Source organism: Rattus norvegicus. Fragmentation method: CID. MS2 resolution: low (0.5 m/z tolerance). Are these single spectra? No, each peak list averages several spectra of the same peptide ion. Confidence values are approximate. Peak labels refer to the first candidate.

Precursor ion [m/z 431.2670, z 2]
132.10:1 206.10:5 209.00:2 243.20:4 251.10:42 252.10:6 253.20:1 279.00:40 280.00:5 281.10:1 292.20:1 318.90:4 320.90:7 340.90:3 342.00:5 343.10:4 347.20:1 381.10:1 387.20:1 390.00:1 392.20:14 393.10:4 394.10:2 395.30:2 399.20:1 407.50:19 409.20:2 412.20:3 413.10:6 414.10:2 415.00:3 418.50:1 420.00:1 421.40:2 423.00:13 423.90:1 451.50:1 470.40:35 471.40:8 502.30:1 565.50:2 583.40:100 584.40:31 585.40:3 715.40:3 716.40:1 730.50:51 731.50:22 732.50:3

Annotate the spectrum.
470.40 (y_4), 583.40 (y_5), 730.50 (y_6), 279.00 (b_2), 392.20 (b_3), 715.40 (b_6), 243.20 (y_2-NH3), 565.50 (y_5-H2O), 251.10 (a_2), 423.00 (prec-NH3 2+), 393.10 (b_3 13C), 471.40 (y_4 13C), 584.40 (y_5 13C), 716.40 (b_6 13C), 731.50 (y_6 13C)

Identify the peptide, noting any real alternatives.
MFIPLLK
Confidence: good, 95%

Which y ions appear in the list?
y4, y5 and y6.

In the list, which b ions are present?
b2, b3 and b6.